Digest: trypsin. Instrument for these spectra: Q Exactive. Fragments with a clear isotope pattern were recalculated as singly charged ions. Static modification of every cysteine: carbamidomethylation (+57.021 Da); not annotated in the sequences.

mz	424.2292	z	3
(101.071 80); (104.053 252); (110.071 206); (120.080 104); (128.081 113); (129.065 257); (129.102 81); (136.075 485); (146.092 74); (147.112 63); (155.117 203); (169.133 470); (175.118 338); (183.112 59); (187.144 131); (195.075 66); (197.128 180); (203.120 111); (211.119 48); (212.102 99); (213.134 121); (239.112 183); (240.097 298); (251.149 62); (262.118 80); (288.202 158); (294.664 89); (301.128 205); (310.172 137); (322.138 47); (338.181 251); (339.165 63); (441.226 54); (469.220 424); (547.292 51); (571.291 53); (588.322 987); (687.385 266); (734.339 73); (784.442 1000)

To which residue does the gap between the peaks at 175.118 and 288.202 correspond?
It works out to 113.084, which fits leucine or isoleucine (L/I) (residue mass 113.084).

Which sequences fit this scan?
QQVMPVYHIR - confident

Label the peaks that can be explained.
{"101.071": "a(1)", "104.053": "imm(M)", "110.071": "imm(H)", "136.075": "imm(Y)", "169.133": "internal PV-CO", "175.118": "y(1)", "197.128": "internal PV", "213.134": "y(3)++", "239.112": "b(2)-H2O", "240.097": "b(2)-NH3", "251.149": "internal HI", "288.202": "y(2)", "294.664": "y(4)++", "301.128": "internal YH", "338.181": "b(3)-H2O", "339.165": "b(3)-NH3", "469.220": "b(4)-H2O", "571.291": "y(4)-NH3", "588.322": "y(4)", "687.385": "y(5)", "784.442": "y(6)"}

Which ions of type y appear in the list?
y1, y2, y3, y4, y5 and y6.

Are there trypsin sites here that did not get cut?
No, none.

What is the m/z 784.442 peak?
The identity of the m/z 784.442 peak is y(6): the last 6 residues (PVYHIR), charge 1+.